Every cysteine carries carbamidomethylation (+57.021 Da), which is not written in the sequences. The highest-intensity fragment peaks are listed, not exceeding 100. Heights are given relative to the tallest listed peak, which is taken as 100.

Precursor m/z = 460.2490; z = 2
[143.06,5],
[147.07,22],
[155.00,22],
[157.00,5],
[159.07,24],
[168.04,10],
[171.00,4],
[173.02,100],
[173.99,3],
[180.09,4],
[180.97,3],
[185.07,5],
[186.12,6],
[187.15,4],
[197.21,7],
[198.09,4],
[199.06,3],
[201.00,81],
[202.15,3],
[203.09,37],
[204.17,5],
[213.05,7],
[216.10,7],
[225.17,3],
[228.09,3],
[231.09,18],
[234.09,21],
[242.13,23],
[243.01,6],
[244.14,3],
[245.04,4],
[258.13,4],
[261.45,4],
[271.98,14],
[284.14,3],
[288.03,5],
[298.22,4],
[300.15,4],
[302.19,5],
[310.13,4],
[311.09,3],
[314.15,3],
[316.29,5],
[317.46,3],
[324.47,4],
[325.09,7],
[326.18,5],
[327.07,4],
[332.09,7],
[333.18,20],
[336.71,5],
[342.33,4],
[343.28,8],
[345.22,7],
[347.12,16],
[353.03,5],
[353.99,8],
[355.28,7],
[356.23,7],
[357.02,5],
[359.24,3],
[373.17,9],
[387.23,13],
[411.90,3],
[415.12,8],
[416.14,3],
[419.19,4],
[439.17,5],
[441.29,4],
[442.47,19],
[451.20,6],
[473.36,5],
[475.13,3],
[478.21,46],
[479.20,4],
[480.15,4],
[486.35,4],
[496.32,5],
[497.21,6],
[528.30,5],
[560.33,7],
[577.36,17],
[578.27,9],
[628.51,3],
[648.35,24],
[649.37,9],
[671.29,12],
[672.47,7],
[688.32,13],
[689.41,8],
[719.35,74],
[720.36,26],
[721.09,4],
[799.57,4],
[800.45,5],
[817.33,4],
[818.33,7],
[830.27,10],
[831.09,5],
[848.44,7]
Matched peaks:
y(1)+	147.07
a(2)+	173.02
b(2)+	201.00
y(2)-H2O+	216.10
y(2)+	234.09
b(3)+	271.98
b(4)-H2O+	325.09
y(3)+	347.12
y(4)+	478.21
y(4)+ isotope	479.20
y(5)+	577.36
y(5)+ isotope	578.27
y(6)+	648.35
y(6)+ isotope	649.37
y(7)+	719.35
y(7)+ isotope	720.36
y(8)+	848.44
Matches: {"AEAAVMLSK": "99%"}
Mods: none
Intensity explained: 46%
Backbone bonds with an ion: 8 of 8
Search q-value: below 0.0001
From protein: SLH domain-containing protein (HMPREF0389_01571, D6GTY1)
Precursor neutral mass: 918.483 Da

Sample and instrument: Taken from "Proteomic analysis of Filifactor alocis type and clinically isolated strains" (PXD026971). Sample from Filifactor alocis. Peptides were generated by digestion with trypsin. Precursors were fragmented using HCD; instrument: Orbitrap Fusion. Fragment m/z values are accurate only to about 0.5.